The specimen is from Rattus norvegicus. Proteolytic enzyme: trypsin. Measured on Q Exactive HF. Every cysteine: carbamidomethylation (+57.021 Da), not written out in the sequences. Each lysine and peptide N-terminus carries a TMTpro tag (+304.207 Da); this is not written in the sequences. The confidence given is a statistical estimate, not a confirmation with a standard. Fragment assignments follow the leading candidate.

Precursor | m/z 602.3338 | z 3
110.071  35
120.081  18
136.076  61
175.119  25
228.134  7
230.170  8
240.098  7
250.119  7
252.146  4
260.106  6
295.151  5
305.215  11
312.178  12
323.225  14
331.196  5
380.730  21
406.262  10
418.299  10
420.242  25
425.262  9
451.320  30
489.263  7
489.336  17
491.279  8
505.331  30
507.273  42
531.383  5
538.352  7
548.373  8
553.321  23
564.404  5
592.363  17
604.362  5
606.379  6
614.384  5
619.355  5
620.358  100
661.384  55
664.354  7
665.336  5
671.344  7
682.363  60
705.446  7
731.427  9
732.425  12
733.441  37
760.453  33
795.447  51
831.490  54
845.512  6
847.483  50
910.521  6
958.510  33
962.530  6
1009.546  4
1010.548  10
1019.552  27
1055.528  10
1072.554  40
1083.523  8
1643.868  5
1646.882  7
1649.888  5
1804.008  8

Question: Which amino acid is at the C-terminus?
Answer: Residue: arginine (R).

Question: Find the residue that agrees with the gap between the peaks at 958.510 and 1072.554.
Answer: Between the peaks lies a gap of 114.044, matching asparagine (N), for which the residue mass is 114.043.

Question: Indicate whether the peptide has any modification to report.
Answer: Yes. Present: deamidation on N1.

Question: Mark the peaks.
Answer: 175.119: y1; 312.178: y2; 425.262: y3; 553.321: y4; 682.363: y5; 795.447: y6; 958.510: y7; 1072.554: y8; 420.242: b1; 507.273: b2; 620.358: b3; 733.441: b4; 847.483: b5; 1010.548: b6; 295.151: y2-NH3; 664.354: y5-H2O; 665.336: y5-NH3; 1055.528: y8-NH3; 489.263: b2-H2O; 592.363: a3; 705.446: a4; 228.134: IN internal; 110.071: immonium H; 136.076: immonium Y; 305.215: cleaved tag

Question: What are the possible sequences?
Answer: N[Deamidated]SLINYLEQIHR 0.99

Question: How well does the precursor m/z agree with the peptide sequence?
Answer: m/z calculated: 602.3341. Resulting error: -0.5 ppm.

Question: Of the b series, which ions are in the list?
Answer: b1, b2, b3, b4, b5 and b6.

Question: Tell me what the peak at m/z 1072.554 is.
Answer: For m/z 1072.554, the assignment is y8: the last 8 residues (NYLEQIHR), charge 1+.